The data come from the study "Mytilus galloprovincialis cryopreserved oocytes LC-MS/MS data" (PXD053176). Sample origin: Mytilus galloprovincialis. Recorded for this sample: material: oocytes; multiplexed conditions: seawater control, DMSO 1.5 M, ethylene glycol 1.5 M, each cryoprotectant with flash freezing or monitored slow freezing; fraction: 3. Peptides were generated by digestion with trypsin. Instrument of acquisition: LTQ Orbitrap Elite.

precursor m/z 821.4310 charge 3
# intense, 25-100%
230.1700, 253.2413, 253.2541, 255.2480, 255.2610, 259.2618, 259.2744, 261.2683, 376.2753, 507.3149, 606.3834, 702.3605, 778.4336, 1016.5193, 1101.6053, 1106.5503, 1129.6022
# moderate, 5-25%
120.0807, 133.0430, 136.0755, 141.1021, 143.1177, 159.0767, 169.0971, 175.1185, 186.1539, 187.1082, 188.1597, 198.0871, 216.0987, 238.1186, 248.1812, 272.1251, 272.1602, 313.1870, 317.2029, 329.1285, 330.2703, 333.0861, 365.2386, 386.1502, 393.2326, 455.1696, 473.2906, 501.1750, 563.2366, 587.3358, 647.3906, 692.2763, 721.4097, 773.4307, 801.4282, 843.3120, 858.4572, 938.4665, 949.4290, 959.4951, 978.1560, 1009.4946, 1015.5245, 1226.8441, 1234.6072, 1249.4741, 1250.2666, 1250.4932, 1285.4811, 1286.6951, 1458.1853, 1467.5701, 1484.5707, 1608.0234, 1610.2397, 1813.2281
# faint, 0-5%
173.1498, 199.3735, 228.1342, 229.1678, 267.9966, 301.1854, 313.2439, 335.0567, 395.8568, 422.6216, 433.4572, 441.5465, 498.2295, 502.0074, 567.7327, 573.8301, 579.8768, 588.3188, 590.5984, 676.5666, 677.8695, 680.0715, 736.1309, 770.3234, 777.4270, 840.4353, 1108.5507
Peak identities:
133.0430,immonium C(cam)
198.0871,internal-GTG-H2O
216.0987,internal-GTG
228.1342,internal-VGA
230.1700,whole tag
272.1251,internal-DVG
272.1602,internal-TGL
329.1285,internal-PAC(cam)
333.0861,internal-C(cam)GD
376.2753,y1
386.1502,internal-PAC(cam)G
501.1750,internal-PAC(cam)GD
507.3149,y2
587.3358,b3
588.3188,internal-DK(tmt)D
606.3834,y3
702.3605,b4
721.4097,y4
773.4307,a5
778.4336,y5
801.4282,b5
840.4353,b6-H2O
858.4572,b6
938.4665,y6
959.4951,b7
1009.4946,y7
1016.5193,b8
1101.6053,a9
1106.5503,y8
1129.6022,b9
1234.6072,y10
First choice: NDK(tmt)DVGTGLVGAPAC(cam)GDVMK(tmt)
Conf.: confident
Modified residues: a TMT 6/10/11-plex tag on K3, carbamidomethylation on C15 and a TMT 6/10/11-plex tag on K20
Mass error: +0.0 ppm
Explained intensity: 43%
Cleavages seen: 16 of 19